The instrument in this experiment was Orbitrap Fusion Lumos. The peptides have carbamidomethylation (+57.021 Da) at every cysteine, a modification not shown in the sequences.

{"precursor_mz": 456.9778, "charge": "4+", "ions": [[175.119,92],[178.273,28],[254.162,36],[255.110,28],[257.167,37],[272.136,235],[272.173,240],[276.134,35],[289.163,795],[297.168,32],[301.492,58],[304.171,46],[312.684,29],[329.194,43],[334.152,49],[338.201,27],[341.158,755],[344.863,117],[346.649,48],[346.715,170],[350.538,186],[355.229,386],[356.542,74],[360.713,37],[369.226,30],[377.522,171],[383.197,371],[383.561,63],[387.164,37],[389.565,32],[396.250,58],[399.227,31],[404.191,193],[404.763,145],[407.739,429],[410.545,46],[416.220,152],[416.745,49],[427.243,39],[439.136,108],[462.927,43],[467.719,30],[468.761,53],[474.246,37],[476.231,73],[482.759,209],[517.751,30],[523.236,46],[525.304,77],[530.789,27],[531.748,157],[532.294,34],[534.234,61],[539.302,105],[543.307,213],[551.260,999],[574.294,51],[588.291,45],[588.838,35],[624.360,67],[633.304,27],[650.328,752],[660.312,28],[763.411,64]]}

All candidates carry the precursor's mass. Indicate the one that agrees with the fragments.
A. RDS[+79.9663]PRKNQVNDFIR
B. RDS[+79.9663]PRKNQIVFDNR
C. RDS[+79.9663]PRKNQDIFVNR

RDS[+79.9663]PRKNQIVFDNR, choice B. The number of matched b and y ions is 8 for A, 14 for B and 9 for C.

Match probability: 99%
Assigned peaks: [(175.119, "y(1)"), (254.162, "int(PR)"), (255.110, "b(2)-NH3"), (272.136, "b(2)"), (276.134, "y(4)(2+)"), (289.163, "y(2)"), (341.158, "b(3)-H3PO4"), (346.649, "b(5)(2+)"), (387.164, "y(3)-NH3"), (404.191, "y(3)"), (439.136, "b(3)"), (462.927, "y(11)(3+)"), (467.719, "b(7)(2+)"), (482.759, "b(8)-H3PO4(2+)"), (523.236, "b(8)-NH3(2+)"), (531.748, "b(8)(2+)"), (534.234, "y(4)-NH3"), (539.302, "b(9)-H3PO4(2+)"), (551.260, "y(4)"), (588.291, "b(9)(2+)"), (588.838, "b(10)-H3PO4(2+)"), (624.360, "int(PRKNQ)"), (633.304, "y(5)-NH3"), (650.328, "y(5)"), (763.411, "y(6)")]